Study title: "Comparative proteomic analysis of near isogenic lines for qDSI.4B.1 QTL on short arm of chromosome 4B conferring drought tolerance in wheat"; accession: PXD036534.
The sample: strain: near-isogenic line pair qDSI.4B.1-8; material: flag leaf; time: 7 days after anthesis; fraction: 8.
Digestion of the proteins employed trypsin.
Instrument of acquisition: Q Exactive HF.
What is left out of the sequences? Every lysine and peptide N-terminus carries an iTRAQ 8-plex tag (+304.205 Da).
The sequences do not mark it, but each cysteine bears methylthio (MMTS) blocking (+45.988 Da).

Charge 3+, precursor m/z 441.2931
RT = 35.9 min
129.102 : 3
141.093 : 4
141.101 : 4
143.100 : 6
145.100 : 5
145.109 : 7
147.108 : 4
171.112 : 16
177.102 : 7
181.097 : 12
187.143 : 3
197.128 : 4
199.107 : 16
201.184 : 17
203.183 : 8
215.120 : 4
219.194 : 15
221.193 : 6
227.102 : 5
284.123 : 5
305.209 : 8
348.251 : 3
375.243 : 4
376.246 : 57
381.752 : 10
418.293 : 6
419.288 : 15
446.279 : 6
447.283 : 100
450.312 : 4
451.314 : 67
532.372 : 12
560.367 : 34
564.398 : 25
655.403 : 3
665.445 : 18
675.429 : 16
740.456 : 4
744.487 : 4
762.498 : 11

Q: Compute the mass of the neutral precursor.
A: Evaluating 3 × (m/z − 1.00728) gives 1320.857 Da.

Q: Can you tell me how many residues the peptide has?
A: 7 residues.

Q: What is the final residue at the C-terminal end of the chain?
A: Lysine, written K.

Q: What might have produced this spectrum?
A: AAIPTIK
Posterior probability: 99%

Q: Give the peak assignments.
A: {"451.314": "y1", "564.398": "y2", "665.445": "y3", "762.498": "y4", "381.752": "y4 2+", "376.246": "b1", "447.283": "b2", "560.367": "b3", "744.487": "y4-H2O", "740.456": "b5-H2O", "348.251": "a1", "419.288": "a2", "532.372": "a3", "171.112": "int. PT-CO", "181.097": "int. PT-H2O", "199.107": "int. PT", "305.209": "whole tag"}

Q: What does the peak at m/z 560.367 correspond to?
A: At m/z 560.367 the ion is b3, which denotes the first 3 residues (AAI), charge 1+.

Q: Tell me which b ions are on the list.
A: b1, b2 and b3.